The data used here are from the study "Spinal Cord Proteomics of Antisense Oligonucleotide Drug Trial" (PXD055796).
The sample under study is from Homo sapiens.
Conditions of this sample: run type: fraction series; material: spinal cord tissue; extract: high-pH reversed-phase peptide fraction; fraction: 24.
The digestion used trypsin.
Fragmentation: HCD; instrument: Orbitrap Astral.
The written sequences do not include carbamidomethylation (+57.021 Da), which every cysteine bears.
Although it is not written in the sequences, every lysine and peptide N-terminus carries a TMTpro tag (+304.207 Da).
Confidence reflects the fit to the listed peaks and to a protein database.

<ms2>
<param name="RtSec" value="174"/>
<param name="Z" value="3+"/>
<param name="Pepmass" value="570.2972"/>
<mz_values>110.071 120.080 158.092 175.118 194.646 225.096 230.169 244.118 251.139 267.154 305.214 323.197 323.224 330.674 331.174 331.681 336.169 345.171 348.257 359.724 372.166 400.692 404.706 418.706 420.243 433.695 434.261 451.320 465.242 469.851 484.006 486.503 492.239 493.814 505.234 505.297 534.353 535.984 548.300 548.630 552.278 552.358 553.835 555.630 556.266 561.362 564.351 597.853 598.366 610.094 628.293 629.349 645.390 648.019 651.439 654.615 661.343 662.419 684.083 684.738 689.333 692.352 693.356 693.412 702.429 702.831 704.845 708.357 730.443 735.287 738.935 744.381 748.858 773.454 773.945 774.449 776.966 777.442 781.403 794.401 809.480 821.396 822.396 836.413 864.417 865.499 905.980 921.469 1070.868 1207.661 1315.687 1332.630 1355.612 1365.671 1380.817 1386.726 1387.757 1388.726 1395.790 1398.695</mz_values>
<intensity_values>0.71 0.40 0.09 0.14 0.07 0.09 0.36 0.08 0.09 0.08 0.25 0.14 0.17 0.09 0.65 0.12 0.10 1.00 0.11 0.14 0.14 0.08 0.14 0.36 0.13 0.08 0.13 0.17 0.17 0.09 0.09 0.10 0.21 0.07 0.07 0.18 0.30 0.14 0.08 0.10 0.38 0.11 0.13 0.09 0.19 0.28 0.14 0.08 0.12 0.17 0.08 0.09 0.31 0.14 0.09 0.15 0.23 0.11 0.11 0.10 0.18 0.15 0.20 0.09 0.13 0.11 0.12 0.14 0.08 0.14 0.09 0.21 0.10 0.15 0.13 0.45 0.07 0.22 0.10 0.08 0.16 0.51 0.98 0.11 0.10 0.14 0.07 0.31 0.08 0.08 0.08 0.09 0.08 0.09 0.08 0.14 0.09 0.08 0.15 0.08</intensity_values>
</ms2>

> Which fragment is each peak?
- 451.320: y1 +K
- 598.366: y2 +M(+15.99)
- 465.242: b1 +C
- 552.278: b2 +S
- 689.333: b3 +H
- 345.171: b3(2+)
- 836.413: b4 +F
- 418.706: b4(2+)
- 492.239: b5(2+) +F
- 556.266: b6(2+) +Q
- 534.353: y2-64
- 662.419: y3-64
- 809.480: y4-64
- 336.169: b3-18(2+)
- 661.343: a3
- 372.166: int(SHF)
- 110.071: Imm-H
- 120.080: Imm-F
- 305.214: whole tag

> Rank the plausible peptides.
CSHFFQM(+15.99)K
Estimated probability: 99%

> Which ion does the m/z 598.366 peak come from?
It is y2 at m/z 598.366: the last 2 residues (MK), charge 1+.